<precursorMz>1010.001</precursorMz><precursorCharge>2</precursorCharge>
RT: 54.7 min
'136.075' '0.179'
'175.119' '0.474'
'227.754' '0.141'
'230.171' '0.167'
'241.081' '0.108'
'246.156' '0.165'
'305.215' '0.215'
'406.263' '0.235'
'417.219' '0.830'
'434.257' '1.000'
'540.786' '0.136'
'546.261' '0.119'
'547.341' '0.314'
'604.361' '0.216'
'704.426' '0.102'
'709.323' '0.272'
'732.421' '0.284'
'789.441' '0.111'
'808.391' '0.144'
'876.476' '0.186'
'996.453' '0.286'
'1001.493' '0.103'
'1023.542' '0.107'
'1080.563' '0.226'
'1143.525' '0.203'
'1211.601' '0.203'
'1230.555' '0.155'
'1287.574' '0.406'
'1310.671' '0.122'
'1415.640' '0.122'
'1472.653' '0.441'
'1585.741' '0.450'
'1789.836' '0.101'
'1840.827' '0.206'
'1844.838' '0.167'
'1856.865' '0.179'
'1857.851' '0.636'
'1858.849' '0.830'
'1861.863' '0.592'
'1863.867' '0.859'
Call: (+304.21)-ELGQGSFGMVYEGNAR
ID confidence: 0.99
Formula: C81[13C]7H136N22[15N]2O28S
Intensity explained: 65%
Protein match: Insulin receptor (INSR, P06213)
Position in protein: 1028-1043
Species: Homo sapiens
Order not shown by the fragments: G13-N14
Fragment ions: Imm-Y 136.075; y1 175.119; y2 246.156; whole tag 305.215; a1 406.263; y4 417.219; b1 434.257; y5 546.261; b2 547.341; b3 604.361; a4 704.426; y6 709.323; b4 732.421; b5 789.441; y7 808.391; b6 876.476; y9 996.453; precursor-NH3^2+ 1001.493; b7 1023.542; b8 1080.563; y10 1143.525; b9 1211.601; y11 1230.555; y12 1287.574; b10 1310.671; y13 1415.640; y14 1472.653; y15 1585.741

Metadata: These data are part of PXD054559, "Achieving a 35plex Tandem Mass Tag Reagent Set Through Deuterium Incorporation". Organism of origin: Homo sapiens. Experimental condition: material: cells. Proteolysis was carried out with trypsin. Spectra were acquired by HCD fragmentation.